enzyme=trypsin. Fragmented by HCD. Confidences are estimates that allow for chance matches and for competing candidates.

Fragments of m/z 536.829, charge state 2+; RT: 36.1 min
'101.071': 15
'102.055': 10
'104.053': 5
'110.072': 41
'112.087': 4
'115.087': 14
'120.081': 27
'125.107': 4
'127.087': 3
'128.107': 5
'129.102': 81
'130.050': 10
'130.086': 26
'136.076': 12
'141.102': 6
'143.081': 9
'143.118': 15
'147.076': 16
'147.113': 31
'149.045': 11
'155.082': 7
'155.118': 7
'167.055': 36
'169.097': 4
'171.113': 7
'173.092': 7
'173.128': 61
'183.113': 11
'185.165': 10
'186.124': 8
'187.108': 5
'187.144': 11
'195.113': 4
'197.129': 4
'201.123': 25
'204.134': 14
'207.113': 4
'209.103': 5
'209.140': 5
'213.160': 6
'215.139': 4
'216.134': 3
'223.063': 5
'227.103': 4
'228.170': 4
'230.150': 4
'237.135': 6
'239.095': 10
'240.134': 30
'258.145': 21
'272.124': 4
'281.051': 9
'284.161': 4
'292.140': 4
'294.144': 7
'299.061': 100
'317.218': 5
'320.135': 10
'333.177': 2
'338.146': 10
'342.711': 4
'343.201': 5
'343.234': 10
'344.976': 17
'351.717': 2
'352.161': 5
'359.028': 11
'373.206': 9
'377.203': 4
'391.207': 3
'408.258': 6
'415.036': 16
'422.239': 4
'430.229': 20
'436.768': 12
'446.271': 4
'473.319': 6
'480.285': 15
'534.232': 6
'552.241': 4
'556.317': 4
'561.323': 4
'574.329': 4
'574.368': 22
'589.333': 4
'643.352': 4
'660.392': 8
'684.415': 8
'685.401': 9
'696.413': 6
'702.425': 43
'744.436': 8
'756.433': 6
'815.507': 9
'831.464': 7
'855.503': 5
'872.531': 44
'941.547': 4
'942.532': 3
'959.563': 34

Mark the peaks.
147.113 (y1), 204.134 (y2), 317.218 (y3), 473.319 (y4), 574.368 (y5), 702.425 (y6), 351.717 (y6²⁺), 815.507 (y7), 408.258 (y7²⁺), 872.531 (y8), 436.768 (y8²⁺), 959.563 (y9), 480.285 (y9²⁺), 201.123 (b2), 258.145 (b3), 756.433 (b7), 129.102 (y1-H2O), 130.086 (y1-NH3), 186.124 (y2-H2O), 187.108 (y2-NH3), 684.415 (y6-H2O), 685.401 (y6-NH3), 342.711 (y6-H2O²⁺), 343.201 (y6-NH3²⁺), 855.503 (y8-NH3), 941.547 (y9-H2O), 942.532 (y9-NH3), 183.113 (b2-H2O), 240.134 (b3-H2O), 173.128 (a2), 230.150 (a3), 101.071 (Imm-Q), 112.087 (Imm-R-NH3)

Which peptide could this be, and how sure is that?
LSGLQTRLGK - confident

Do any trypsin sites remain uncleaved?
Cleavage did not occur after R7; the total is 1.

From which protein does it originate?
A-kinase anchor protein 9 (Akap9, Q70FJ1), residues 1232 to 1241.

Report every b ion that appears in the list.
b2, b3 and b7.